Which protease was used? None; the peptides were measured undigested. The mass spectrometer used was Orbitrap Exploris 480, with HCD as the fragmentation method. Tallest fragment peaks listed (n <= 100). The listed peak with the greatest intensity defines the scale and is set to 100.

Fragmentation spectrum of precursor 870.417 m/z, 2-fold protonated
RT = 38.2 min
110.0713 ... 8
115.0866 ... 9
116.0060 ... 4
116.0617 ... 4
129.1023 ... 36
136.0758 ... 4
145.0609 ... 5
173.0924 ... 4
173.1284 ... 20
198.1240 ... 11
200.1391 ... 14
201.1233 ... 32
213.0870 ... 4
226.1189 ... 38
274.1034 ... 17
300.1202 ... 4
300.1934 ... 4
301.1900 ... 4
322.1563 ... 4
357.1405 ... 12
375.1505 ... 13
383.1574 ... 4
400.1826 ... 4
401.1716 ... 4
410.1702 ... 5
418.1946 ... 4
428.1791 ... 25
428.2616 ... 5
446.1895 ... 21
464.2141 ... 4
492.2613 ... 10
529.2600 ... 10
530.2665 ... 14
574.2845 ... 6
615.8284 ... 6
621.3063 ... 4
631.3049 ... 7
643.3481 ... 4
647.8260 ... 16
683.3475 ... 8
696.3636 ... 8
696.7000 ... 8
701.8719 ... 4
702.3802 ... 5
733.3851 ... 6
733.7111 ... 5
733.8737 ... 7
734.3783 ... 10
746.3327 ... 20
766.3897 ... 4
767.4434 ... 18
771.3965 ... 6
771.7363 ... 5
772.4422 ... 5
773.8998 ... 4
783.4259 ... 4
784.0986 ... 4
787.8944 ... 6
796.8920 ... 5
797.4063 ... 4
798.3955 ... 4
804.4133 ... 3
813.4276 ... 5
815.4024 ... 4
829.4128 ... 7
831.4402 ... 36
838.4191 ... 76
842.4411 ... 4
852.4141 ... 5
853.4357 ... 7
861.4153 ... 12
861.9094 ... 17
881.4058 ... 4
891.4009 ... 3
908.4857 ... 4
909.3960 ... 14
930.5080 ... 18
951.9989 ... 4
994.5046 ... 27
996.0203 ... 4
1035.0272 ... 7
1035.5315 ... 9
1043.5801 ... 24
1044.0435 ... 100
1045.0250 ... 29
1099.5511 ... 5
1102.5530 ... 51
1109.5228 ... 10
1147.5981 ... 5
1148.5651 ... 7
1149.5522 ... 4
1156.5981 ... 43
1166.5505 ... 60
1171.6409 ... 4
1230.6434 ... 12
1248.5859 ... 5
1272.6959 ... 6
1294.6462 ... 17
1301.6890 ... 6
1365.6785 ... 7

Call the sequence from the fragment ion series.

The neutral mass calculated from the precursor m/z 870.417 and charge 2+ is 1738.819 Da.

y ladder, starting at 19.018 for water plus a proton, read from the C-terminus:
y2 322.1563: +303.1385 = a gap that fits M(+15.99) + R (order open)
y4 492.2613: +170.1050 = a gap that fits A + V, or G + L/I (order open)
y5 621.3063: +129.0450 = E
y6 734.3783: +113.0720 = L/I
y7 831.4402: +97.0619 = P
y8 994.5046: +163.0644 = Y
y9 1109.5228: +115.0182 = D
y10 1166.5505: +57.0277 = G
y11 1294.6462: +128.0957 = K
y12 1365.6785: +71.0323 = A
Gap between the last y ion and the whole peptide (MH+): 374.15 = an unassigned stretch

b ions: N-terminus first, starting mass one proton (1.007):
b2 145.0609: +144.0536 = a gap that fits G + S (order open)
b3 274.1034: +129.0425 = E
b4 375.1505: +101.0471 = T
b5 446.1895: +71.0390 = A
b6 574.2845: +128.0950 = K
b7 631.3049: +57.0204 = G
b8 746.3327: +115.0278 = D
b9 909.3960: +163.0633 = Y
b ion 1248.5859: +339.1899 = an unassigned stretch

Combined: [144.0536 Da]ETAKGDYPLE[170.1050 Da][303.1385 Da]. These steps give only the mass of each gap. L = Leu or Ile.

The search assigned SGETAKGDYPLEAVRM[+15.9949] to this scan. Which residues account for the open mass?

- SG: calculated 144.053, observed 144.0536
- AV: calculated 170.106, observed 170.1050
- RM[+15.9949]: calculated 303.137, observed 303.1385
Calculated mass 1738.820 Da; observed 1738.819 Da.

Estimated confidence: high, 99%
Explained peaks:
mz,ion
136.0758,Y immonium
145.0609,b2
274.1034,b3
301.1900,internal TAK
322.1563,y2
357.1405,b4-H2O
375.1505,b4
418.1946,a5
428.1791,b5-H2O
428.2616,y4-CH4SO
446.1895,b5
464.2141,internal KGDY
492.2613,y4
574.2845,b6
615.8284,y11-CH4SO++
621.3063,y5
631.3049,b7
647.8260,y11++
683.3475,y12++
701.8719,y13-CH4SO++
733.8737,y13++
734.3783,y6
746.3327,b8
766.3897,y14-CH4SO++
767.4434,y7-CH4SO
787.8944,b15++
798.3955,y14++
813.4276,y7-H2O
831.4402,y7
838.4191,precursor-CH4SO++
861.4153,precursor-H2O++
861.9094,precursor-NH3++
881.4058,a9
909.3960,b9
930.5080,y8-CH4SO
994.5046,y8
1102.5530,y10-CH4SO
1109.5228,y9
1166.5505,y10
1230.6434,y11-CH4SO
1248.5859,b12
1294.6462,y11
1301.6890,y12-CH4SO
1365.6785,y12